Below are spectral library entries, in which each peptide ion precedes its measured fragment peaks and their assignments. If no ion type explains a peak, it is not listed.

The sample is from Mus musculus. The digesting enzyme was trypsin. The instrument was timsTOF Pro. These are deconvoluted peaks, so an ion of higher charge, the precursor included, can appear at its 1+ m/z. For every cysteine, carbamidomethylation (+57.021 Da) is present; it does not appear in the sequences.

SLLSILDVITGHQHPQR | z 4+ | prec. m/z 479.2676
mz 201.124 intens 16 b2, mz 296.195 intens 14 b3-H2O, mz 314.204 intens 25 b3, mz 400.229 intens 72 y3, mz 514.314 intens 9 b5, mz 586.816 intens 18 y10²⁺, mz 644.330 intens 17 y11²⁺, mz 648.323 intens 10 y5-NH3
mz 859.426 intens 23 y7, mz 960.477 intens 86 y8, mz 1073.563 intens 100 y9, mz 1400.739 intens 24 y12, mz 1513.817 intens 11 y13
Confidence: 99%

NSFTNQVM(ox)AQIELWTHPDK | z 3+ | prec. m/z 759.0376
mz 359.191 intens 39 y3, mz 496.249 intens 21 y4, mz 597.299 intens 19 y5, mz 783.377 intens 34 y6, mz 896.457 intens 52 y7, mz 1138.587 intens 21 y9, mz 1484.717 intens 23 y12, mz 1583.780 intens 46 y13
mz 1693.830 intens 22 y14-H2O, mz 1825.887 intens 71 y15, mz 1926.935 intens 100 y16, mz 2074.006 intens 52 y17
Confidence: 90%